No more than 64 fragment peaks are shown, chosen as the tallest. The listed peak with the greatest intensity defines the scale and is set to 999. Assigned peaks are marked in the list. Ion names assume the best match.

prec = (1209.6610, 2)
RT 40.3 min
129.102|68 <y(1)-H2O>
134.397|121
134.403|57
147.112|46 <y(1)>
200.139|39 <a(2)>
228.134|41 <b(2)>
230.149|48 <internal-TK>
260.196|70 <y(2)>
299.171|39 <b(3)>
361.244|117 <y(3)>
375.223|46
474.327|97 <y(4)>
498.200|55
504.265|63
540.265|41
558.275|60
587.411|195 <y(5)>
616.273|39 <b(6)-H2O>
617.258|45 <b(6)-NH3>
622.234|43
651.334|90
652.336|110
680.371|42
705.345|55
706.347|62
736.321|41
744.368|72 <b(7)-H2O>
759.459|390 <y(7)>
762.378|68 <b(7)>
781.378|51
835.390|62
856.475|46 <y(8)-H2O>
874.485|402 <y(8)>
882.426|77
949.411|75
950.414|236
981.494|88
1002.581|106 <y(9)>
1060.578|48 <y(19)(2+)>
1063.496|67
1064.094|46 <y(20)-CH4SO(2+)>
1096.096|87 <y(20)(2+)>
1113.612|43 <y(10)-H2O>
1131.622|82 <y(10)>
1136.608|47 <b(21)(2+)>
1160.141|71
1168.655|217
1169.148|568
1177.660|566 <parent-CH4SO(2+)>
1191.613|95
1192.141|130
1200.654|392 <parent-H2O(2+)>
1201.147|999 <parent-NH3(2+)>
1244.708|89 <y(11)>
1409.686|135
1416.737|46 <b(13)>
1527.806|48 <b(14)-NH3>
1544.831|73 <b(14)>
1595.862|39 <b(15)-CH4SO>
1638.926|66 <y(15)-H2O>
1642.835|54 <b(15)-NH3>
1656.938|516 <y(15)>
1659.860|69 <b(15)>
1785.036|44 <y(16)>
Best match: QVASM[Oxidation]TKPTTIIEKN[Deamidated]GDILTLK, firm
Mods: oxidation on M5 and deamidation on N15
Precursor error: -0.5 ppm
Bonds covered: 14 of 21
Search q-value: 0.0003
From protein: Fatty acid-binding protein, heart (FABP3, P05413)
Protein positions: 32-53
Protein's organism: Homo sapiens
Measured neutral mass: 2417.307 Da
Order not shown by the fragments: Q1-V2, S4-T6, P8-I11, G16-D17

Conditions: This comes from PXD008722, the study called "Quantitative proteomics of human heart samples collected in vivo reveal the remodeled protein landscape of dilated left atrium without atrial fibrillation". Source species: Homo sapiens. Sample conditions: material: right atrium biopsy; clinical group: mitral valve regurgitation; fraction: 11. Peptides were produced with trypsin as the protease. Run on Q Exactive, fragmented with HCD.